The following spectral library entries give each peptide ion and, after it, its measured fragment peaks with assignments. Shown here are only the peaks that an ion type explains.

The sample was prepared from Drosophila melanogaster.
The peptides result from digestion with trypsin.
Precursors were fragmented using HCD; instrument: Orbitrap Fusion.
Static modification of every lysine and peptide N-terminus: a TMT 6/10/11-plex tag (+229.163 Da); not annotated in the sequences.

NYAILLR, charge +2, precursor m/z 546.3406
136.076 187 imm. Y
158.092 156 y1-NH3
175.119 979 y1
199.180 87 internal IL-CO
227.175 53 internal IL
230.170 679 intact tag
271.176 168 y2-NH3
288.203 131 y2
316.218 69 a1
344.213 210 b1
384.260 82 y3-NH3
479.281 91 a2
507.276 302 b2
514.369 51 y4
537.828 98 precursor-NH3++
550.318 58 a3
578.313 851 b3
585.410 104 y5
663.402 97 a4
691.397 999 b4
748.471 146 y6
776.486 52 a5
804.481 546 b5
917.566 68 b6
P(correct): 0.99

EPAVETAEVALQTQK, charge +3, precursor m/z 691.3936
169.097 51 internal PA
201.087 96 internal AE
230.170 999 intact tag
302.134 81 internal ETA
359.212 153 b1
376.275 751 y1
487.307 88 y2-NH3
504.333 271 y2
527.302 225 b3
587.371 61 y3-H2O
605.381 478 y3
626.370 381 b4
715.430 79 y4-H2O
716.411 114 y4-NH3
733.440 276 y4
755.413 407 b5
838.450 134 b6-H2O
846.524 162 y5
856.461 179 b6
917.562 121 y6
927.497 132 b7
1056.540 444 b8
1155.608 66 b9
1226.648 69 b10
P(correct): 0.99

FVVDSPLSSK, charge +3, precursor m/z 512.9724
183.149 137 internal PL-CO
211.144 44 internal PL
215.102 18 internal VD
230.170 270 intact tag
280.165 26 internal SPL-H2O
298.176 26 internal SPL
349.243 43 a1
371.736 22 y5-H2O++
376.275 277 y1
377.238 187 b1
380.741 17 y5++
445.297 19 y2-H2O
448.312 55 a2
463.307 437 y2
476.306 386 b2
532.329 52 y3-H2O
547.380 20 a3
550.339 999 y3
575.375 224 b3
645.413 39 y4-H2O
663.423 215 y4
690.402 667 b4
749.439 72 a5
759.423 376 b5-H2O
760.475 42 y5
777.434 510 b5
P(correct): 0.99

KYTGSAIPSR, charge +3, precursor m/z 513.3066
158.092 125 y1-NH3
175.119 607 y1
230.170 999 intact tag
245.124 118 y2-NH3
294.217 128 b1++
298.173 95 internal IPS
342.176 450 y3-NH3
359.203 317 y3
375.748 77 b2++
426.272 97 b3++
454.783 80 b4++
498.299 487 b5++
507.303 77 precursor-H2O+++
533.817 712 b6++
534.319 796 b6++ 13C
590.359 248 b7++
590.861 346 b7++ 13C
687.377 187 y7
788.425 159 y8
951.488 192 y9
995.592 80 b5
1066.628 101 b6
1067.631 102 b6 13C
P(correct): 0.99

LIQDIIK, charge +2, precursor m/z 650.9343
230.170 999 intact tag
242.150 60 internal IQ
244.092 33 internal QD
315.259 332 a1
343.254 686 b1
357.176 94 internal IQD
376.275 590 y1
428.343 88 a2
456.338 367 b2
470.260 49 internal IQDI
489.359 326 y2
556.401 35 a3
584.397 167 b3
602.443 483 y3
641.929 44 precursor-H2O++
642.421 65 precursor-NH3++
699.424 837 b4
717.470 256 y4
784.513 41 a5
812.508 301 b5
827.519 34 y5-H2O
828.502 75 y5-NH3
845.529 312 y5
925.592 198 b6
958.613 353 y6
P(correct): 0.99

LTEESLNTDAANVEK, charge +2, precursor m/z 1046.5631
216.097 24 internal NT
230.169 999 intact tag
315.258 220 a1
343.253 337 b1
376.274 477 y1
416.306 29 a2
444.300 162 b2
487.307 33 y2-H2O
505.317 306 y2
545.348 73 a3
573.343 276 b3
604.385 170 y3
674.390 112 a4
701.403 26 y4-NH3
702.385 309 b4
718.427 194 y4
761.422 74 a5
771.406 61 b5-H2O
789.417 350 b5
789.464 151 y5
860.501 318 y6
874.505 65 a6
884.492 56 b6-H2O
902.501 165 b6
975.528 99 y7
988.549 23 a7
989.553 26 a7 13C
1016.543 184 b7
1037.556 26 precursor-H2O++
1038.051 119 precursor-NH3++
1076.575 79 y8
1117.589 45 b8
1173.591 25 y9-NH3
1174.593 28 y9-NH3 13C
1190.619 91 y9
1191.620 100 y9 13C
1214.606 34 b9-H2O
1215.605 48 b9-H2O 13C
1232.617 230 b9
1303.642 71 b10
1374.691 68 b11
1390.732 59 y11
1488.733 61 b12
1489.734 87 b12 13C
1519.773 27 y12
1520.779 37 y12 13C
1749.859 24 y14
1750.870 40 y14 13C
P(correct): 0.99